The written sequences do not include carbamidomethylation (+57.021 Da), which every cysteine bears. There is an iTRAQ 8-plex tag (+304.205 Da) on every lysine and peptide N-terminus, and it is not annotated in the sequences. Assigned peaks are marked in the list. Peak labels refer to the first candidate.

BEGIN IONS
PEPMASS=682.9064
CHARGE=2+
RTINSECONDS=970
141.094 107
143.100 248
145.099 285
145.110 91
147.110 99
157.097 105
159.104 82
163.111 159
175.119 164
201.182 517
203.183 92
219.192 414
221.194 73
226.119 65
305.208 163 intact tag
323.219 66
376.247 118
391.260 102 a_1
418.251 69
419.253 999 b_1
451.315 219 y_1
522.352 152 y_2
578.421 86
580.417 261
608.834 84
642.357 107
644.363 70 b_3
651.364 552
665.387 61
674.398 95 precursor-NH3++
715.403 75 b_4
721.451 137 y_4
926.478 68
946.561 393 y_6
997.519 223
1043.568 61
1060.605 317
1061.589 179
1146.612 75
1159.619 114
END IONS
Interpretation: NPQAQAK, firm
Modifications: only the fixed ones; Elemental formula: C45[13C]14H101N17[15N]2O17; Error: -3.7 ppm; Matched intensity: 33%; Backbone bonds with an ion: 5 of 6; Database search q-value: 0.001; Protein: Cytochrome P450 (C7M84_004798, A0A3R7MAK3); Location: 658-664; Protein's organism: Penaeus vannamei

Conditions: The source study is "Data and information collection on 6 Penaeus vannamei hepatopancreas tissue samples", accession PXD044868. Sample organism: Penaeus vannamei. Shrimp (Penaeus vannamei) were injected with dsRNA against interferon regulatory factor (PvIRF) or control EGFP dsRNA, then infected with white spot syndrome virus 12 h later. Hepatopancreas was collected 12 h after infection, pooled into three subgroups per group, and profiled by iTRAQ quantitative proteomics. The sample: material: hepatopancreas; treatment: white spot syndrome virus infection; time: 12 h post infection. Proteins were cut into peptides with trypsin. Instrument = Q Exactive HF.